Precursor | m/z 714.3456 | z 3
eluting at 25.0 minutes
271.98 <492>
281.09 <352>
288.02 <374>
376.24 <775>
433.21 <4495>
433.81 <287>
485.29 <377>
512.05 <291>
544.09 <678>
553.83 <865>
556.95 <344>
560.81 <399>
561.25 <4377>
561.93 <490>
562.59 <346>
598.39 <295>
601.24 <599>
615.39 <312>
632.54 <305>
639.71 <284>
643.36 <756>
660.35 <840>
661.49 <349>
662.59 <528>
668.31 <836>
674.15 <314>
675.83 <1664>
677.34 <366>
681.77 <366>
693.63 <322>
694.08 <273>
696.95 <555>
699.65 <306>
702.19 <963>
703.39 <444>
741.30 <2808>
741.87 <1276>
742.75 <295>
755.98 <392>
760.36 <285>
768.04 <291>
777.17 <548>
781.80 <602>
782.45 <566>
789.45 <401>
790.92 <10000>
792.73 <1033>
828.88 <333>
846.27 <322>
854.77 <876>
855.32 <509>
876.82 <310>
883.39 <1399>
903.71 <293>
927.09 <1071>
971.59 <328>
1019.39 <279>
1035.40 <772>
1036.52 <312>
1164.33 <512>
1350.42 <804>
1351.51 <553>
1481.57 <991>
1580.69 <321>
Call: EAGINNC(+57.02)YLEGEMVQGK(+229.16)
Match confidence: secure
Mods: carbamidomethylation on C7 and a TMT 6/10/11-plex tag on K17; Elemental formula: C87[13C]4H146N23[15N]O31S2; Theoretical neutral mass: 2140.0132 Da; Error: +0.8 ppm; Explained intensity: 67%; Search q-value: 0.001
Fragment matches: 790.92 [b_14++] | 433.21 [y_2] | 561.25 [y_3] | 741.30 [b_13++ or b_7-H2O] | 675.83 [b_12++] | 883.39 [b_16++] | 1481.57 [b_13] | 854.77 [b_15++] | 553.83 [y_8++] | 660.35 [y_4] | 1350.42 [b_12] | 376.24 [y_1] | 1035.40 [b_9] | 643.36 [y_4-NH3] | 781.80 [b_14-H2O++] | 601.24 [y_9-H2O++] | 1351.51 [b_12 isotope] | 1164.33 [b_10] | 485.29 [b_5] | 281.09 [y_3++] | 661.49 [y_4 isotope] | 828.88 [y_12++] | 1580.69 [b_14] | 1036.52 [b_9 isotope] | 876.82 [y_13-H2O++]

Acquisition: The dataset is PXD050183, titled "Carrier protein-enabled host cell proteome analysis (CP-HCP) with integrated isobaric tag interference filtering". Sample origin: Escherichia coli. Experimental condition: strain: DH5-alpha; material: cell lysate digest; medium: LB broth. Protease for the digest: trypsin. Acquisition: CID on Orbitrap Fusion. MS2 resolution: low (0.5 m/z tolerance).